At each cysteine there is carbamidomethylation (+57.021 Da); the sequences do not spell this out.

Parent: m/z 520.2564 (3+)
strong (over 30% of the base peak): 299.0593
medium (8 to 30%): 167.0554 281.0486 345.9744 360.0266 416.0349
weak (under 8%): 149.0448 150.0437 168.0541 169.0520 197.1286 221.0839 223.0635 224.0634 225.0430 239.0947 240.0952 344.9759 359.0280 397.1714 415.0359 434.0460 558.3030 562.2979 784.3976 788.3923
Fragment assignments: no ion series assigned
Proposed peptide: not identified

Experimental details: The sample analysed here came from Nitrososphaera viennensis EN76. Sample details: strain: EN76; material: membrane fraction; medium: freshwater medium with ammonium chloride and pyruvate; setting: continuous bioreactor culture; extract: n-dodecyl-beta-D-maltoside solubilised membrane proteins, gel bands. The proteins were cleaved with trypsin. Mass spectrometer: Q Exactive HF. Fragment m/z values are singly charged equivalents where a charge could be assigned, and as recorded otherwise.